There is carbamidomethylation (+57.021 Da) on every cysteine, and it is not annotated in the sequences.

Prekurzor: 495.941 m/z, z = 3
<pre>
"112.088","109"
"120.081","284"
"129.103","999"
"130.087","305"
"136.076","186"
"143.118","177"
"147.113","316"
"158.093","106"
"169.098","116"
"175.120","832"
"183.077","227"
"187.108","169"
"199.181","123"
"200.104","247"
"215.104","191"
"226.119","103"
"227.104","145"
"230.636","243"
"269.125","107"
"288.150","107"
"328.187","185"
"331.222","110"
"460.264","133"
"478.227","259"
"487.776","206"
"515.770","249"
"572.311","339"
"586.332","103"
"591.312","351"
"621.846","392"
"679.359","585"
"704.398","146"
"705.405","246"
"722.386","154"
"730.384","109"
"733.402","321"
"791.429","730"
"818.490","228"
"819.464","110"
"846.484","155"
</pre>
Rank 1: KDVLLQVDDERR (0.99)
Elemental formula: C62H108N20O22
Monoisotopic mass: 1484.7947 Da
Explained intensity: 36%
Bonds covered: 8 of 11
Source protein: Myosin-9 (MYH9, P35579)
Location: 1845-1856
Order not fixed by the main ion series: L5-D8
Fragment matches: y(1) (175.120), y(2) (331.222), y(3) (460.264), y(3)++ (230.636), y(4)++ (288.150), y(8)++ (515.770), y(9)++ (572.311), y(10)++ (621.846), y(11)++ (679.359), y(1)-NH3 (158.093), b(2)-H2O (226.119), b(2)-NH3 (227.104), internal DVL (328.187), imm. R-NH3 (112.088)

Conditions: Source species: Homo sapiens. Experimental condition: material: colon mucosa biopsy (sigmoid); clinical group: ulcerative colitis (non-inflamed tissue); method: nanoLC C18, Q Exactive Plus, positive DDA, label-free. Dissociation method: HCD.